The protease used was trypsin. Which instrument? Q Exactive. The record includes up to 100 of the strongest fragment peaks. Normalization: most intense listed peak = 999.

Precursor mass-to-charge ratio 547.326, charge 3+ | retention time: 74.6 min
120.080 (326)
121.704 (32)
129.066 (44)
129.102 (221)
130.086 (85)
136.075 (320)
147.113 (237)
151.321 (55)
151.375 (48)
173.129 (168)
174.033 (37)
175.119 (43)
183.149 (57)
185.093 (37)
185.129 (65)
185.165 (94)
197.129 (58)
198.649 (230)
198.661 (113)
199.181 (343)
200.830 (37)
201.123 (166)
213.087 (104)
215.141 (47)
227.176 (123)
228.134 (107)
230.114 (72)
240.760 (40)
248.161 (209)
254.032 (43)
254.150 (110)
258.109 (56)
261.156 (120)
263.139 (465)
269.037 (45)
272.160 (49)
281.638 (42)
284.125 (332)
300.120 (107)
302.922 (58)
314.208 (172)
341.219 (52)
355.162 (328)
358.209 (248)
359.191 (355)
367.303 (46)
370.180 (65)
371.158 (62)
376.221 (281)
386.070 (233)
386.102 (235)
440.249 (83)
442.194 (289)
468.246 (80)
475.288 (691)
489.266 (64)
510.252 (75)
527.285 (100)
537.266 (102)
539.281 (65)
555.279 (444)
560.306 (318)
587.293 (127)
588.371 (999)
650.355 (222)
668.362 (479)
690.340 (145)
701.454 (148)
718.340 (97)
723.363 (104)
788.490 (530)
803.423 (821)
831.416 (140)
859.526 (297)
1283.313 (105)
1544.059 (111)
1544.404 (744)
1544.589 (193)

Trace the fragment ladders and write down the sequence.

With m/z 547.326 and charge 3+, the precursor has a neutral mass of 1638.956 Da.

y series, C-terminal end first, starting from the mass of water plus a proton (19.018):
y1 147.113: +128.095 = K
y2 248.161: +101.048 = T
y3 376.221: +128.060 = Q
y4 475.288: +99.067 = V
y5 588.371: +113.083 = L/I
y6 701.454: +113.083 = L/I
y7 788.490: +87.036 = S
y8 859.526: +71.036 = A
From the final y ion to the whole peptide (MH+): 780.44 = a gap, left open

The b ladder begins at 1.007 (a proton) and is read from the N-terminus:
b2 227.176: +226.169 = perhaps L/I + L/I
b3 314.208: +87.032 = S
b(n) 668.362: +354.154 = a gap, left open

Joining the ladders at b 668.362 and y 859.526: 113.08 = L/I

Reading, N- to C-terminus: [gap 226.169]S[gap 354.154]LASLLVQTK (unresolved stretches are given as masses). L is written for L/I.

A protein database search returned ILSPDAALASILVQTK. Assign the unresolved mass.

226.169 Da is IL, whose residues add up to 226.168.
354.154 Da is PDAA, whose residues add up to 354.154.
Peptide mass: 1638.956 Da (calculated).

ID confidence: very strong, 99%
Explained peaks:
| m/z | ion |
|---|---|
| 129.102 | y1-18 |
| 130.086 | y1-17 |
| 147.113 | y1 |
| 199.181 | a2 |
| 227.176 | b2 |
| 248.161 | y2 |
| 254.150 | LAS-18 internal |
| 258.109 | DAA internal |
| 272.160 | LAS internal |
| 284.125 | PDA internal |
| 300.120 | SPD internal |
| 314.208 | b3 |
| 341.219 | LVQ internal |
| 355.162 | PDAA internal |
| 358.209 | y3-18 |
| 359.191 | y3-17 |
| 371.158 | SPDA internal |
| 376.221 | y3 |
| 468.246 | PDAAL internal |
| 475.288 | y4 |
| 539.281 | PDAALA internal |
| 588.371 | y5 |
| 650.355 | b7-18 |
| 668.362 | b7 |
| 701.454 | y6 |
| 788.490 | y7 |
| 859.526 | y8 |